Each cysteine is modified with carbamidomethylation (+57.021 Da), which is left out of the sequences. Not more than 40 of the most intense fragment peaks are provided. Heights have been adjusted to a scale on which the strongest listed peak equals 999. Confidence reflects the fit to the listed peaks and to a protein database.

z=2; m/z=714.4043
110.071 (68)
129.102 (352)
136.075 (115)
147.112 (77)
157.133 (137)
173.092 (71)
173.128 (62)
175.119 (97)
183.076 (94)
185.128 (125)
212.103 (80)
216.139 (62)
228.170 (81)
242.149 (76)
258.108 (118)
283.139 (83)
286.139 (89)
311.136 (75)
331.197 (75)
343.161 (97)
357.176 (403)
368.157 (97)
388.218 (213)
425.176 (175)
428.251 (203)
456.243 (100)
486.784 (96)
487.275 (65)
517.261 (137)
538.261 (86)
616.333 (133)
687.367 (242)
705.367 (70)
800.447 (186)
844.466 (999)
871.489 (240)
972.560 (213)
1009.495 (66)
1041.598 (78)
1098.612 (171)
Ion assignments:
- y1, 175.119
- b3, 242.149
- int(GLD), 286.139
- b4, 357.176
- a5, 428.251
- b5, 456.243
- y8 2+, 486.784
- y7, 844.466
- y8, 972.560
Peptide: AGLDVKPFITNPR
How sure: 90%
Chemical formula: C65H106N18O18; Precursor error: +0.6 ppm; Explained intensity: 38%; Backbone bonds with an ion: 5 of 12; From protein: Aspartoacylase (Aspa, Q8R3P0); Position in protein: 43-55; Observed mass: 1426.794 Da; Order taken from the database: A1-L3, P7-P12
Apparently also in the isolation window: EAGAGGLAIAVEGPSK [z=2] - y1 147.112, b3 258.108, y3 331.197, y4 388.218, y5 517.261, y6 616.333, y7 687.367, y8 800.447, y9 871.489, y11 1041.598, y12 1098.612

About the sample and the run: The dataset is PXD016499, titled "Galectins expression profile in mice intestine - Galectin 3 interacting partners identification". Source organism: Mus musculus. The sample: strain: C57BL/6; material: jejunum enterocytes. The peptides result from digestion with trypsin. Fragmentation type: HCD.